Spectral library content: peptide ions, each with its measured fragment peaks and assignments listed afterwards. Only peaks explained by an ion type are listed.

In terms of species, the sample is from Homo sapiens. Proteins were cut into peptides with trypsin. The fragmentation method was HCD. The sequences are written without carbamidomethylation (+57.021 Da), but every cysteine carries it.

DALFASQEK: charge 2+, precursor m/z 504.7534
101.071 16 imm Q
102.055 34 imm E
120.081 48 imm F
129.102 100 y1-H2O
130.086 41 y1-NH3
147.113 66 y1
159.076 50 a2
187.071 68 b2
300.154 25 b3
491.246 29 y4
562.281 66 y5
709.349 92 y6
Confidence in the match: high

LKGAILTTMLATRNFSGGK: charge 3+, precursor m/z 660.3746
120.081 7 imm F
129.102 100 y1-H2O
130.086 3 y1-NH3
147.113 7 y1
202.082 3 internal SGG
204.134 3 y2
225.159 3 b2-NH3
242.150 11 internal GAI
242.187 9 b2
261.155 5 y3
348.188 5 y4
355.234 3 internal GAIL
370.245 4 b4
483.330 3 b5
622.680 19 y18+++
641.829 5 y12++
692.355 11 y13++
748.897 17 y14++
805.440 8 y15++
840.958 5 y16++
860.463 4 y17-H2O++
866.447 5 y8
869.468 44 y17++
933.518 3 y18++
937.482 10 y9
1050.568 8 y10
1181.608 6 y11
1282.656 7 y12
1383.703 8 y13
Confidence in the match: high